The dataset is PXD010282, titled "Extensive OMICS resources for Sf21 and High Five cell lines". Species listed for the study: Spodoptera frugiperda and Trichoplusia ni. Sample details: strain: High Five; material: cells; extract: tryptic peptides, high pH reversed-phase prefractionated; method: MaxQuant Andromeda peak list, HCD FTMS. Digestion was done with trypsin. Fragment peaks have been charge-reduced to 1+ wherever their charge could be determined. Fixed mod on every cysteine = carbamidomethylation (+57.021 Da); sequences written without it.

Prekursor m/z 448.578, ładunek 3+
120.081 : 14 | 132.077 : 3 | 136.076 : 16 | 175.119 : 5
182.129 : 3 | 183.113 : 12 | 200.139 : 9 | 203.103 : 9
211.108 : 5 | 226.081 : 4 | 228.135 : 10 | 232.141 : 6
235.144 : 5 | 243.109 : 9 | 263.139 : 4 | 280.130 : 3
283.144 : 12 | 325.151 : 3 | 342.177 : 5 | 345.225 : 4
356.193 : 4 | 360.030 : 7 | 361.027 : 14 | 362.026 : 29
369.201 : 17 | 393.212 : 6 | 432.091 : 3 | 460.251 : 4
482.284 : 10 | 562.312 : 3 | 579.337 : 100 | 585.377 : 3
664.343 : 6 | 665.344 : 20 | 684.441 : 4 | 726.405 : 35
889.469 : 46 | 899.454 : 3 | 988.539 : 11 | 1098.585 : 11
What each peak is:
175.119,y1 +R
232.141,y2 +G
369.201,y3 +H
482.284,y4 +L
579.337,y5 +P
726.405,y6 +F
889.469,y7 +Y
988.539,y8 +V
228.135,b2 +LN
356.193,b3 +Q
562.312,y5-17
211.108,b2-17
200.139,a2
235.144,internal-VY-28
243.109,internal-NQ
263.139,internal-VY
342.177,internal-NQV
120.081,imm F
136.076,imm Y
Candidate: LNQVYFPLHGR
Estimated confidence: confident, 99%
Mods: none
Formula: C63H94N18O15
Monoisotopic mass: 1342.7146 Da
Explained intensity: 66%
Source protein: 28S ribosomal protein S22, mitochondrial (LOC113491756, A0A7E5V8U9)
Precursor neutral mass: 1342.712 Da
Order taken from the database: L1-N2